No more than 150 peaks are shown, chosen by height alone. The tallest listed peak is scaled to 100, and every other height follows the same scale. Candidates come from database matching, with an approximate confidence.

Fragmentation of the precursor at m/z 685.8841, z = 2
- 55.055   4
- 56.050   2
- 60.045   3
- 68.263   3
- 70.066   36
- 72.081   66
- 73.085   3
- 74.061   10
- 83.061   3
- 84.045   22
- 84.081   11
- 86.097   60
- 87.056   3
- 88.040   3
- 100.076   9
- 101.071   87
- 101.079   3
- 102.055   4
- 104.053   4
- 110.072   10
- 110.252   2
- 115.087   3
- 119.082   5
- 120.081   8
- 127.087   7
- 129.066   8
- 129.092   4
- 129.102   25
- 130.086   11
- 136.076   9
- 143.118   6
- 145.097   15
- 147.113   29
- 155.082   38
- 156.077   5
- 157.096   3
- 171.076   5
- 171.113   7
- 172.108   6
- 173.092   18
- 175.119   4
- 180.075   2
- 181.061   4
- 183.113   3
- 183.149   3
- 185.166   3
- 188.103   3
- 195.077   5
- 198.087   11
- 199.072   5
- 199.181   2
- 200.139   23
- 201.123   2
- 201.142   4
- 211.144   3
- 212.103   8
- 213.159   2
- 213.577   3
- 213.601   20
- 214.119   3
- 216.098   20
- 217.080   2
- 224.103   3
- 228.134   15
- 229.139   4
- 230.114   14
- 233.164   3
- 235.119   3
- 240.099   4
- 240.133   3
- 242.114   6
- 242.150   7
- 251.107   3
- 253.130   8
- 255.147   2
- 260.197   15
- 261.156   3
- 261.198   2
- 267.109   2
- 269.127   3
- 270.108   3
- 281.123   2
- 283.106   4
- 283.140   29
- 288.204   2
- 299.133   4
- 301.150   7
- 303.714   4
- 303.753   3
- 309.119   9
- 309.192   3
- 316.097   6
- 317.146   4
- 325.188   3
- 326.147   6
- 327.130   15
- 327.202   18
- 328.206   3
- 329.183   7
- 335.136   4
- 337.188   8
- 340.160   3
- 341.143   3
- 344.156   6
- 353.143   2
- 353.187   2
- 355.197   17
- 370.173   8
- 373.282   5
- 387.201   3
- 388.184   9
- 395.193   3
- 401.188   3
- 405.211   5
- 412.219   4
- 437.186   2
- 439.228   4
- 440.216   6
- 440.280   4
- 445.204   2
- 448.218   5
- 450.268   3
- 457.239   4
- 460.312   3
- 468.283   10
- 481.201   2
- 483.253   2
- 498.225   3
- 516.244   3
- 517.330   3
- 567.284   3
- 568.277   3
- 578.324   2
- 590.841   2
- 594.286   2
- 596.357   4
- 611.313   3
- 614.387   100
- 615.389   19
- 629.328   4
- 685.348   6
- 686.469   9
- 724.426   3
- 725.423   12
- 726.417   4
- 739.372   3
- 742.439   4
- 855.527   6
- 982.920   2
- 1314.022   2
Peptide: ATQSQLQPGSIIK (confidence 99%)
Modifications: none | Chemical formula: C59H103N17O20 | Theoretical neutral mass: 1369.7565 Da | Share of listed intensity explained: 54% | Bond coverage: 11 of 12 | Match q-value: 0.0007 | Measured neutral mass: 1369.754 Da | Residues whose order the peaks leave open: A1-T2
Matched peaks:
* 614.387 = y6
* 101.071 = Imm-Q
* 86.097 = Imm-L/I
* 155.082 = b2-H2O
* 70.066 = Imm-P
* 283.140 = b3-H2O
* 147.113 = y1
* 129.102 = y1-H2O
* 84.045 = Imm-Q-NH3
* 615.389 = y6 M+1
* 173.092 = b2
* 355.197 = internal-PGSI
* 145.097 = a2
* 260.197 = y2
* 725.423 = y7-NH3
* 84.081 = Imm-K-NH3
* 130.086 = y1-NH3
* 468.283 = internal-PGSII
* 74.061 = Imm-T
* 388.184 = b4
* 370.173 = b4-H2O
* 301.150 = b3
* 329.183 = internal-SQL
* 855.527 = y8
* 344.156 = internal-QSQ
* 242.114 = internal-PGS
* 326.147 = internal-QSQ-H2O
* 373.282 = y3
* 457.239 = internal-QSQL
* 299.133 = internal-TQS-H2O
* 317.146 = internal-TQS
* 629.328 = b6
* 742.439 = y7
* 517.330 = y5
* 516.244 = b5
* 724.426 = y7-H2O
* 611.313 = b6-H2O
* 498.225 = b5-H2O
* 60.045 = Imm-S
* 460.312 = y4
* 224.103 = internal-PGS-H2O
* 739.372 = b7-H2O
* 445.204 = internal-TQSQ
* 590.841 = y11-H2O^2
* 261.198 = y2 M+1

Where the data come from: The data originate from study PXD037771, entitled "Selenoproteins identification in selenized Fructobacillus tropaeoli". The specimen is from Fructobacillus tropaeoli. The study examines how the lactic acid bacterium Fructobacillus tropaeoli CRL 2034 makes selenoproteins. Cells were grown with 0 or 5 ppm selenium, and their cell-free extracts were separated by size-exclusion chromatography with selenium detection by ICP-MS. The main selenium peak was then digested and analysed by shotgun proteomics. The sample: strain: CRL 2034; material: cell-free extract; medium: MRSf; time: 24 h growth; extract: size-exclusion chromatography selenium peak fraction, trypsin digest. Cleaved with trypsin. MS instrument: Q Exactive HF | fragmentation: HCD.